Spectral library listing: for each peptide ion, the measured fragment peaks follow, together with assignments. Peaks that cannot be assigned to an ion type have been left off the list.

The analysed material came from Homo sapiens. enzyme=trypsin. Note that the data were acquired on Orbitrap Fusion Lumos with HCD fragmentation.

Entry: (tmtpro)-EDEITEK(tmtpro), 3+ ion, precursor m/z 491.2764
197.128 2 "internal-IT-H2O"; 203.102 11 "internal-TE-CO"; 215.139 2 "internal-IT"; 226.163 2 "y1²⁺"; 231.097 3 "internal-TE";
245.077 2 "internal-DE"; 281.680 7 "y2-H2O²⁺"; 305.214 9 "cleaved tag"; 341.209 1 "y3²⁺"; 406.262 1 "a1";
434.257 8 "b1"; 451.320 53 "y1"; 531.274 1 "b2-H2O"; 549.284 41 "b2"; 562.352 7 "y2-H2O";
580.362 30 "y2"; 650.331 20 "a3"; 663.399 2 "y3-H2O"; 678.326 100 "b3"; 681.410 29 "y3";
763.415 7 "a4"; 791.410 15 "b4"; 874.446 5 "b5-H2O"; 892.457 1 "b5"
Estimated probability: 95%

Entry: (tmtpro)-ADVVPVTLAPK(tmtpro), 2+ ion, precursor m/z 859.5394
169.133 2 "internal-VP-CO"; 197.128 1 "internal-VP"; 280.165 4 "internal-PVT-H2O"; 298.176 4 "internal-PVT"; 305.214 5 "cleaved tag";
348.256 3 "a1"; 376.251 10 "b1"; 411.260 2 "internal-PVTL"; 451.320 10 "y1"; 482.297 3 "internal-PVTLA";
491.278 39 "b2"; 530.364 1 "y2-H2O"; 548.372 100 "y2"; 562.351 5 "a3"; 590.347 55 "b3";
601.398 1 "y3-H2O"; 619.410 24 "y3"; 661.420 9 "a4"; 671.404 1 "b4-H2O"; 689.415 93 "b4";
732.494 6 "y4"; 786.468 3 "b5"; 833.541 10 "y5"; 850.531 1 "prec-H2O²⁺"; 857.542 1 "a6";
885.536 10 "b6"; 932.607 2 "y6"; 968.572 6 "b7-H2O"; 986.582 9 "b7"; 1011.653 2 "y7-H2O";
1029.662 42 "y7"; 1081.656 6 "b8-H2O"; 1099.666 7 "b8"; 1128.729 5 "y8"; 1170.704 17 "b9";
1227.799 2 "y9"; 1342.825 1 "y10"
Estimated probability: 99%

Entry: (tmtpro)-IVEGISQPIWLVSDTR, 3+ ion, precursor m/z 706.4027
159.092 13 "imm. W"; 175.119 7 "y1"; 183.149 30 "internal-PI-CO"; 211.144 5 "internal-PI"; 216.098 8 "internal-SQ";
229.118 3 "internal-VE"; 259.140 3 "y2-NH3"; 272.175 6 "internal-IW-CO"; 276.166 63 "y2"; 300.170 6 "internal-IW";
305.214 5 "cleaved tag"; 390.303 8 "a1"; 391.194 3 "y3"; 397.223 10 "internal-PIW"; 418.298 32 "b1";
461.199 2 "y4-NH3"; 478.225 13 "y4"; 510.307 7 "internal-PIWL"; 517.367 29 "b2"; 560.265 2 "y5-NH3";
577.293 25 "y5"; 609.375 3 "internal-PIWLV"; 618.415 3 "a3"; 646.409 25 "b3"; 690.377 30 "y6";
703.431 100 "b4"; 788.519 9 "a5"; 816.515 27 "b5"; 859.430 2 "y7-NH3"; 876.456 54 "y7";
885.536 14 "b6-H2O"; 903.548 10 "b6"; 989.540 10 "y8"; 1003.607 3 "a7"; 1013.593 10 "b7-H2O";
1031.604 17 "b7"; 1068.582 3 "y9-H2O"; 1069.572 2 "y9-NH3"; 1070.573 2 "y9-NH3 M+1"; 1086.592 72 "y9";
1197.628 3 "y10-NH3"; 1214.648 3 "y10"; 1215.651 4 "y10 M+1"; 1241.741 3 "b9"; 1284.657 2 "y11-NH3";
1301.682 4 "y11"
Estimated probability: 99%

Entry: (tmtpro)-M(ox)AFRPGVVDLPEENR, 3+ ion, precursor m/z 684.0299
120.081 6 "imm. F"; 158.092 4 "y1-NH3"; 175.119 19 "y1"; 272.135 6 "y2-NH3"; 289.162 41 "y2";
305.214 6 "cleaved tag"; 413.732 5 "b4²⁺"; 418.204 16 "y3"; 459.289 5 "b2-CH4SO"; 523.286 4 "b2";
627.273 4 "y5-NH3"; 644.299 16 "y5"; 647.351 12 "b9²⁺"; 647.852 18 "b9²⁺ M+1"; 662.695 100 "prec-CH4SO³⁺";
740.358 5 "y6-NH3"; 757.383 74 "y6"; 809.429 4 "b4-NH3"; 872.411 9 "y7"; 929.474 6 "b14-H2O²⁺";
971.476 8 "y8"; 1224.620 26 "y11"
Estimated probability: 99%